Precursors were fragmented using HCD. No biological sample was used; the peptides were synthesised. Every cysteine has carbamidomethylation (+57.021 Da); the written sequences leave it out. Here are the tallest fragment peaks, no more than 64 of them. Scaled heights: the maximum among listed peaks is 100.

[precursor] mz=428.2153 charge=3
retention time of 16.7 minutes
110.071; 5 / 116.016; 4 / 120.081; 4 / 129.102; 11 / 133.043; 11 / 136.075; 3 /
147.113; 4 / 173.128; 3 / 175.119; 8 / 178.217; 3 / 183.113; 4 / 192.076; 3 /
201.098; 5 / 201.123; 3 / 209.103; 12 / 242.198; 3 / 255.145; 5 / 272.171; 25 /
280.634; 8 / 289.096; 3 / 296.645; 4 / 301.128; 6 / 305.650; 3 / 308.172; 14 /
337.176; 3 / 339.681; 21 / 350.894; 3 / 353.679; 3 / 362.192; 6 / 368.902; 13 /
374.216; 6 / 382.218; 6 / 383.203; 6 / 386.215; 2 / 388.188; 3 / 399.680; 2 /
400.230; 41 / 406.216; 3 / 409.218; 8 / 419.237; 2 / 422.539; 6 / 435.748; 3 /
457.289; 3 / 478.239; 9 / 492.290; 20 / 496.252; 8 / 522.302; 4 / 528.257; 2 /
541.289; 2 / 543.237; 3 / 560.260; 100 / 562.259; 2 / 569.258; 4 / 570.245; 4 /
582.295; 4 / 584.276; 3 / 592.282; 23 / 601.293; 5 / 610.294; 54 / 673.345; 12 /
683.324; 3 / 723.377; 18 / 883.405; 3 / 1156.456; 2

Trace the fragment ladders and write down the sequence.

Since the precursor at m/z 428.2153 has charge 3+, its neutral mass is 1281.624 Da.

y series, read from the C-terminus, starting from water plus a proton (19.018):
y1 175.119: +156.101 = R
y2 272.171: +97.052 = P
y3 400.230: +128.059 = Q
y4 560.260: +160.030 = C(+57.02)
y5 673.345: +113.085 = L/I
How far from the last y ion to MH+? 609.29 = an unresolved gap

b ladder from the N-terminus, baseline proton = 1.007:
b2 209.103: +208.096 = a gap consistent with A + H
b3 308.172: +99.069 = V
b4 409.218: +101.046 = T
b5 496.252: +87.034 = S
b6 610.294: +114.042 = N
b7 723.377: +113.083 = L/I
b8 883.405: +160.028 = C(+57.02)
Subtract the last b ion from the whole peptide (MH+, less water): 381.22 = an unresolved gap

From these steps alone: [gap 208.096]VTSNLCQPR. Read L as L or I.

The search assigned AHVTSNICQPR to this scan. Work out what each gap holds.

208.096 = AH (calculated 208.096)
Whole peptide: calculated 1281.625 Da, measured 1281.624.

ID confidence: 99%
Peak labels: 110.071 = imm H | 133.043 = imm C(cam) | 173.128 = VT-28 internal | 175.119 = y1 | 183.113 = VT-18 internal | 201.123 = VT internal | 209.103 = b2 | 255.145 = y2-17 | 272.171 = y2 | 280.634 = y4^2 | 289.096 = CQ internal | 296.645 = b6-18^2 | 305.650 = b6^2 | 308.172 = b3 | 337.176 = y5^2 | 353.679 = b7-17^2 | 362.192 = b7^2 | 382.218 = y3-18 | 383.203 = y3-17 | 400.230 = y3 | 409.218 = b4 | 422.539 = precursor-17^3 | 478.239 = b5-18 | 496.252 = b5 | 543.237 = y4-17 | 560.260 = y4 | 582.295 = a6 | 592.282 = b6-18 | 610.294 = b6 | 673.345 = y5 | 723.377 = b7 | 883.405 = b8